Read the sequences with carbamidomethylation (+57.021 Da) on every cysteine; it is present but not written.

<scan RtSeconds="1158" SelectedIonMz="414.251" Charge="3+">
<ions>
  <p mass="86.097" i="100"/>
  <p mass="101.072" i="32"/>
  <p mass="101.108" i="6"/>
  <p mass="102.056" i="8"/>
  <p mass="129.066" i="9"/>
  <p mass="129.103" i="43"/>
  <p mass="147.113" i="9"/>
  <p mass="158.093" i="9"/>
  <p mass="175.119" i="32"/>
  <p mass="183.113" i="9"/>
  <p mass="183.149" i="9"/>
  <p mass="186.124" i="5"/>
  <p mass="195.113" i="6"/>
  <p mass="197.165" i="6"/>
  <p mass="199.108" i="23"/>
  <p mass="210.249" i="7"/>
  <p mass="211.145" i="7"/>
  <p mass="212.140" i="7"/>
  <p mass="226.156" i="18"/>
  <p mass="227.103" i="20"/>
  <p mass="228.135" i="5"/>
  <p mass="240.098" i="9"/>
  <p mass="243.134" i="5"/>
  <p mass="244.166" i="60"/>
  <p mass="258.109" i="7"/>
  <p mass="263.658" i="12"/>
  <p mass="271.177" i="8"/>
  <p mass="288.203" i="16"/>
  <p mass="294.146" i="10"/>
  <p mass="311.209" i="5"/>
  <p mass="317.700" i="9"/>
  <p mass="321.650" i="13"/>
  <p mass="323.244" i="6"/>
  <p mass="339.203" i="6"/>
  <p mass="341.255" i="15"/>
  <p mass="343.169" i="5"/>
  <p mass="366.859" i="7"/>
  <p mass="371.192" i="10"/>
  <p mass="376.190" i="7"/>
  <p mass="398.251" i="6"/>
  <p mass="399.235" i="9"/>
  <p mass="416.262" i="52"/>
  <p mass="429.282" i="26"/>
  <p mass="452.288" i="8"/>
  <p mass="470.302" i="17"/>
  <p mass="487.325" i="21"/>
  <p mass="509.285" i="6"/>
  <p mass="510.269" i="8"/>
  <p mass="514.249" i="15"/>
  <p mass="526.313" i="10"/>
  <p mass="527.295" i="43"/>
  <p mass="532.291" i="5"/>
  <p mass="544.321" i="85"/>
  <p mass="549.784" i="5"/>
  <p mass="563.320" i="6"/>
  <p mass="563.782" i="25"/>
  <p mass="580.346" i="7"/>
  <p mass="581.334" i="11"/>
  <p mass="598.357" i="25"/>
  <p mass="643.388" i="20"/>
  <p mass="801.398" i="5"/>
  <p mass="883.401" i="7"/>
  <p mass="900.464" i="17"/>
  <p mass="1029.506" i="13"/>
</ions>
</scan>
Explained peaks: 86.097: imm(L/I); 101.072: imm(Q); 101.108: a1; 102.056: imm(E); 158.093: y1-NH3; 175.119: y1; 211.145: b2-NH3; 228.135: internal QV; 240.098: internal EQ-H2O; 243.134: internal IE; 258.109: internal EQ; 271.177: y2-NH3; 288.203: y2; 323.244: b3-H2O; 341.255: b3; 371.192: internal IEQ; 398.251: y3-H2O; 399.235: y3-NH3; 416.262: y3; 452.288: b4-H2O; 470.302: b4; 526.313: y4-H2O; 527.295: y4-NH3; 544.321: y4; 580.346: b5-H2O; 581.334: b5-NH3; 598.357: b5; 643.388: y5
Peptide call: KVIEQVQQIR
Confidence: 99%
Molecular formula: C54H97N17O16
Monoisotopic mass: 1239.7299 Da
Matched intensity: 55%
Backbone bonds with an ion: 7 of 9
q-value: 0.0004
Residues the ladder does not order: K1-I3

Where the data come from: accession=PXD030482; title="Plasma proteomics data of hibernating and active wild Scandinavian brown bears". The sample was taken from Ursus arctos arctos. Sample details: material: blood plasma (EDTA); extract: 50K MWCO filter permeate. The proteins were cleaved with trypsin. Fragmentation was carried out by HCD, with Q Exactive HF as the instrument.